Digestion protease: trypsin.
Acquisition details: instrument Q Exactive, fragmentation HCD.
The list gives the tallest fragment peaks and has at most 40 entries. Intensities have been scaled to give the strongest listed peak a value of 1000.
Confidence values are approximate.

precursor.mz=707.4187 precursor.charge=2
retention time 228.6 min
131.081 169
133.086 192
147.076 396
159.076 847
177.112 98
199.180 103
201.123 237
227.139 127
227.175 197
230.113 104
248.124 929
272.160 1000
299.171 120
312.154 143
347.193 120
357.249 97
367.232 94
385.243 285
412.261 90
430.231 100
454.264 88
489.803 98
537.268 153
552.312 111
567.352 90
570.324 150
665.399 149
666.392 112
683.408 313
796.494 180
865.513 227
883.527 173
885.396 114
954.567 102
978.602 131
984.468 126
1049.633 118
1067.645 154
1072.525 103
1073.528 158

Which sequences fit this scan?
SALIGQLLSLAVTGA (99%)

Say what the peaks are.
147.076: y(2), 248.124: y(3), 347.193: y(4), 159.076: b(2), 272.160: b(3), 385.243: b(4), 570.324: b(6), 683.408: b(7), 796.494: b(8), 883.527: b(9), 1067.645: b(11), 230.113: y(3)-H2O, 954.567: y(10)-H2O, 367.232: b(4)-H2O, 552.312: b(6)-H2O, 665.399: b(7)-H2O, 865.513: b(9)-H2O, 978.602: b(10)-H2O, 1049.633: b(11)-H2O, 131.081: a(2), 357.249: a(4), 199.180: LI-CO internal, 201.123: LS internal, 227.175: LI internal, 299.171: IGQ internal

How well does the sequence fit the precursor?
Taking 707.4192 as the calculated m/z, the error equals -0.7 ppm.